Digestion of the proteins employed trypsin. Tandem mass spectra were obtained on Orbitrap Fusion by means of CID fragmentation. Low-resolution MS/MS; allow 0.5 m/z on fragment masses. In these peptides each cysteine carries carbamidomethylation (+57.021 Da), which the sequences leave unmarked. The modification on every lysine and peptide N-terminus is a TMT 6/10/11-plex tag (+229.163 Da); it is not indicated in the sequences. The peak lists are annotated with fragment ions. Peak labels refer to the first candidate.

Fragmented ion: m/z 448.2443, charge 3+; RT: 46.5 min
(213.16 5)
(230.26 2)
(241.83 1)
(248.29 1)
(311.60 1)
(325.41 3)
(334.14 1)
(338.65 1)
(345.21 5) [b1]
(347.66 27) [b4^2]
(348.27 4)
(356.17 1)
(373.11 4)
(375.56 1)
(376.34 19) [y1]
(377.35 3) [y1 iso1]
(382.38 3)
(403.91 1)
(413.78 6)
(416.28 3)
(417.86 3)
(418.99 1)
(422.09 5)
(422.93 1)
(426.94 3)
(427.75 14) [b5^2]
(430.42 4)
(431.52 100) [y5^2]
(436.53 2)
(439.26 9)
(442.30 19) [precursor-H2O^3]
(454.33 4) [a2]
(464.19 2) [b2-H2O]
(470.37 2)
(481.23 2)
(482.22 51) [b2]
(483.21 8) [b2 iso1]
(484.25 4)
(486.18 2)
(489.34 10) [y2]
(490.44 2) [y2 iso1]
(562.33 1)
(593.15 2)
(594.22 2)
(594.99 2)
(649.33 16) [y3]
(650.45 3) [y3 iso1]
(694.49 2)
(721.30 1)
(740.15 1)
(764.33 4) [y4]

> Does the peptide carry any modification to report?
No, none.

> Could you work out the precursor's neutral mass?
First m/z − 1.00728, then × 3: 1341.711 Da.

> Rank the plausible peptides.
DHPDCLK (secure)

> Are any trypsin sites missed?
No.

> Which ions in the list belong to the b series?
b1, b2, b4 and b5.

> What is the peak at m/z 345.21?
You are looking at b1 at m/z 345.21, which corresponds to the first residue (D), charge 1+.

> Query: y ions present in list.
y1, y2, y3, y4 and y5.